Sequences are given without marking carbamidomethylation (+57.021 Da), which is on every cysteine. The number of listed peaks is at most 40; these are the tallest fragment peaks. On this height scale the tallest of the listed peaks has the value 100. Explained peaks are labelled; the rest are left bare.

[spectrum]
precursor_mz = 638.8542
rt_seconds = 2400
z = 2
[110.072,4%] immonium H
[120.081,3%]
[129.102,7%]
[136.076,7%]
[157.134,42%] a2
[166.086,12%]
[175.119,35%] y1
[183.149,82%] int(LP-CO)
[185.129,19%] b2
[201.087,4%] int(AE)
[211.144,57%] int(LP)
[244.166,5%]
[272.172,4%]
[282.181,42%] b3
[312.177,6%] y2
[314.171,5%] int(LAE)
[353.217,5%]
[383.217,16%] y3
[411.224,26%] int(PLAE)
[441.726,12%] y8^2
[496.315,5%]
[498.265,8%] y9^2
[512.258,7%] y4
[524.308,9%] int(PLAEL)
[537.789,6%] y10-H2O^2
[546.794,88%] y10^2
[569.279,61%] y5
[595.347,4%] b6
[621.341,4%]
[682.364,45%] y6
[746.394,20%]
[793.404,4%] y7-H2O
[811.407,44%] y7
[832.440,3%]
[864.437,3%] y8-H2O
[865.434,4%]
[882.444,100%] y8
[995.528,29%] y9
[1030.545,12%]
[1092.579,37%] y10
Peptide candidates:
  ALPLAELGEAHR, 99%
Mods: none
Molecular formula: C56H93N17O17
Matched intensity: 90%
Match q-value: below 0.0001
Neutral mass: 1275.694 Da

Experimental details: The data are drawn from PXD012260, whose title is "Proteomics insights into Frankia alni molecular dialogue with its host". Organism of origin: Frankia alni ACN14a. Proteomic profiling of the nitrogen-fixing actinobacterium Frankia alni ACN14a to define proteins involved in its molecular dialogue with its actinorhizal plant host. Sample details: strain: ACN14a. Digested with trypsin. Mass spectrometer: Q Exactive.